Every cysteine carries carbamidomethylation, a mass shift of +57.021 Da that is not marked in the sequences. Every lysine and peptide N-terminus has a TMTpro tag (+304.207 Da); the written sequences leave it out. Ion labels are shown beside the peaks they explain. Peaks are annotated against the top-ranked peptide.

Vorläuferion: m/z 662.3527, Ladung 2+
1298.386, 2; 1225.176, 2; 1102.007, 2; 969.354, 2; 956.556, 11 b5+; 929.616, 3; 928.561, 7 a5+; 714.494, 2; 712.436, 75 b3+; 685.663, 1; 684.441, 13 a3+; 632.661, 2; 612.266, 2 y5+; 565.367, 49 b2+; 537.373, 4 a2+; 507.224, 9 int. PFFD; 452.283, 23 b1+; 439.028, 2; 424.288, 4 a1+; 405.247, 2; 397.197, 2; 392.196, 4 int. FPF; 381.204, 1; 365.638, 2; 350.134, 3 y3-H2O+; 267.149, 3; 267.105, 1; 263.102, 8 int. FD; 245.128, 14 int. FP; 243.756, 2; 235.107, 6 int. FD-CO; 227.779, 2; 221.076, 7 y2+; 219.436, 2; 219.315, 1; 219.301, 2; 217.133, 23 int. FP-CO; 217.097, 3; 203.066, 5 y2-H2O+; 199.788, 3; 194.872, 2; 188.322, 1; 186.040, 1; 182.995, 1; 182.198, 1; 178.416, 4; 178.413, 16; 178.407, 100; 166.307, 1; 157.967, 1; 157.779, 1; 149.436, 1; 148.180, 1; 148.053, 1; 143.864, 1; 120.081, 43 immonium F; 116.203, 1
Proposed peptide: FLFPFFDS (prob. 95%)
Modified residues: only the fixed ones
Monoisotopic mass: 1322.6872 Da
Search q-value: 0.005
Organism: Homo sapiens
Precursor neutral mass: 1322.691 Da
Residues the ladder does not order: P4-F5, D7-S8

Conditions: The sample derives from Homo sapiens. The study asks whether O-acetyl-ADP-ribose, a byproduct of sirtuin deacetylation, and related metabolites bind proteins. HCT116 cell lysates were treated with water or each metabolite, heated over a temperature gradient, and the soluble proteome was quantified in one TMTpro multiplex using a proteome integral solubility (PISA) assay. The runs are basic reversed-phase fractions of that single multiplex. The sample: strain: HCT116; material: cell lysate; extract: soluble fraction after 48-58 °C heat gradient; multiplexed treatments: water control, O-acetyl-ADP-ribose, ADP-ribose, nicotinamide, NAD, AMP (1 mM each). The peptides result from digestion with trypsin. For these measurements the instrument was Orbitrap Fusion Lumos and fragmentation was done by HCD.